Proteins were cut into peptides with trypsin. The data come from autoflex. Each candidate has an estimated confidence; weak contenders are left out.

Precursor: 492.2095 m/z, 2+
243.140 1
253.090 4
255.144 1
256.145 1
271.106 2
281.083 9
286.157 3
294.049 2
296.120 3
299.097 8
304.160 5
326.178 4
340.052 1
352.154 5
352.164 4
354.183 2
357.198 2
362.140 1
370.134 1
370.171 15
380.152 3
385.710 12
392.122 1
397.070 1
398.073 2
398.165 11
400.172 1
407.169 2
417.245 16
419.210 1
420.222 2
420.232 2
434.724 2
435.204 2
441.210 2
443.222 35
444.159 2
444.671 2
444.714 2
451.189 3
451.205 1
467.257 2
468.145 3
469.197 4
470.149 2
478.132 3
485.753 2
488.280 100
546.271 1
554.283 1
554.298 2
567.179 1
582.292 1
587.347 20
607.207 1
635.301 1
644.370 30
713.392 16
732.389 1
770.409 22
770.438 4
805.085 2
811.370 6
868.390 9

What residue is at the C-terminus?
Arginine, written R.

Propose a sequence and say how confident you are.
DGINS(+79.97)LER (95%)

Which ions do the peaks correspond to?
304.160 is y2, 417.245 is y3, 811.370 is y6, 868.390 is y7, 567.179 is b5, 713.392 is y6-H3PO4, 357.198 is y6-H3PO4++, 770.409 is y7-H3PO4, 385.710 is y7-H3PO4++, 582.292 is b6-H3PO4, 443.222 is precursor-H3PO4++

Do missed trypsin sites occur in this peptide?
Zero.